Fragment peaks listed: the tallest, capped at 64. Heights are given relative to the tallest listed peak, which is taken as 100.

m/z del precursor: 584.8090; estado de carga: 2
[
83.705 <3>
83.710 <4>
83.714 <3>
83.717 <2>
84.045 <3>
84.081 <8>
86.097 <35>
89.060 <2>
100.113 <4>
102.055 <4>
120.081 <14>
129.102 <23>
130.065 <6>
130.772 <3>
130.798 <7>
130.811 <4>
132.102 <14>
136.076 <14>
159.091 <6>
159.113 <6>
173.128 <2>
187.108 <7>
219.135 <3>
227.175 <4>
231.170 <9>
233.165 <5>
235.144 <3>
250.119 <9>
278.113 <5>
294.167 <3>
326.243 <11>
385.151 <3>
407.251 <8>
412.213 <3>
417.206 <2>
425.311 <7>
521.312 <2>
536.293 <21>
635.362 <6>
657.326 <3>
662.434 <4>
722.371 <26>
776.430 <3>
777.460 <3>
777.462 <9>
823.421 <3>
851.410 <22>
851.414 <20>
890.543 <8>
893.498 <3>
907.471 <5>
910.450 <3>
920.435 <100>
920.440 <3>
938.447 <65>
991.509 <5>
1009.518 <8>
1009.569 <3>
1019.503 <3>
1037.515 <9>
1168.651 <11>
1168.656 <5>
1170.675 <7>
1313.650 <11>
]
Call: RHIEWESVL, 99%
Modifications: none; Formula: C53H81N15O15; Calculated mass: 1167.6037 Da; Mass error: -0.2 ppm; Backbone bonds with an ion: 7 of 8; Precursor neutral mass: 1167.603 Da; Residues the ladder does not order: R1-H2
Fragment ions:
84.045  immonium E-H2O
86.097  immonium L/I
102.055  immonium E
132.102  y1
159.091  immonium W
159.113  internal SV-CO
187.108  internal SV
231.170  y2
294.167  b2
407.251  b3
417.206  b6-H2O++
536.293  b4
722.371  b5
823.421  a6
851.414  b6
910.450  a7
920.435  b7-H2O
938.447  b7
1009.518  a8
1019.503  b8-H2O
1037.515  b8

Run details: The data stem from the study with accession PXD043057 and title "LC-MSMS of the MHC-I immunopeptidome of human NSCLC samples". Sample: Homo sapiens. Conditions of this sample: material: lung tumor tissue; clinical group: non-small cell lung carcinoma; extract: MHC class I immunoprecipitation (W6/32), eluted peptides. Prep note: protease digestion skipped. Spectra from orbitrap.